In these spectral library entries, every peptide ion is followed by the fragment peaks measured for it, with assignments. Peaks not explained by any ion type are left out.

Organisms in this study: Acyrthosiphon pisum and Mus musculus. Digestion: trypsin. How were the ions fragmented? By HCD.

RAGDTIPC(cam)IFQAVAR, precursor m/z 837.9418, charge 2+
- 112.09|77 imm. R-NH3
- 120.08|325 imm. F
- 157.11|87 y1-H2O
- 175.12|403 y1
- 383.17|208 b4-NH3
- 400.19|672 b4
- 501.24|87 b5
- 586.33|283 a6
- 614.33|327 b6
- 646.30|81 int(PC(cam)IFQ)
- 828.93|162 prec-H2O 2+
- 829.43|999 prec-NH3 2+
- 871.41|178 b8
- 956.50|107 a9
- 984.49|219 b9
- 1061.56|757 y9
- 1131.56|132 b10
- 1174.64|130 y10
- 1275.69|856 y11
- 1330.66|108 b12
- 1447.74|108 y13
- 1472.77|133 a14
- 1500.77|94 b14
- 1518.77|196 y14
Estimated probability: 99%

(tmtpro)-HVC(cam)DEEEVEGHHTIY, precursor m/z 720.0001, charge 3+
- 110.07|999 imm. H
- 136.08|70 imm. Y
- 167.09|63 int(GH-CO)
- 182.08|58 y1
- 195.09|45 int(GH)
- 221.10|39 int(HT-H2O)
- 221.64|221 b1 2+
- 239.11|110 int(HT)
- 259.09|44 int(EE)
- 271.17|67 b2 2+
- 275.13|54 int(HH)
- 276.07|112 int(C(cam)D)
- 305.21|62 whole tag
- 324.13|38 int(EGH)
- 351.19|128 b3 2+
- 405.11|59 int(C(cam)DE)
- 408.70|421 b4 2+
- 414.28|188 a1
- 415.18|42 int(EVEG)
- 433.20|50 int(GHHT)
- 442.27|853 b1
- 473.22|326 b5 2+
- 513.35|68 a2
- 515.26|103 y4-H2O
- 533.27|99 y4
- 537.75|265 b6 2+
- 541.34|379 b2
- 593.26|41 b7-H2O 2+
- 593.76|42 b7-H2O 2+ isotope
- 602.27|275 b7 2+
- 651.80|42 b8 2+
- 701.37|76 b3
- 816.40|124 b4
- 838.38|48 y7-H2O
- 945.44|53 b5
- 1074.49|66 b6
- 1203.53|54 b7
- 1488.66|55 b10
Estimated probability: 99%

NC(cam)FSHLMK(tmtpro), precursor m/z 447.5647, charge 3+
- 110.07|657 imm. H
- 120.08|222 imm. F
- 197.10|97 int(SH-CO)
- 207.09|31 int(SH-H2O)
- 223.16|86 int(HL-CO)
- 225.10|435 int(SH)
- 247.09|35 a2
- 251.15|115 int(HL)
- 258.05|30 b2-NH3
- 275.08|80 b2
- 305.21|141 whole tag
- 338.18|169 int(SHL)
- 354.16|97 int(FSH-H2O)
- 372.17|154 int(FSH)
- 416.76|151 y4 2+
- 451.32|928 y1
- 460.27|169 y5 2+
- 485.25|48 int(FSHL)
- 532.20|51 int(C(cam)FSH)
- 533.81|57 y6 2+
- 582.36|999 y2
- 695.44|632 y3
- 832.50|36 y4
Estimated probability: 99%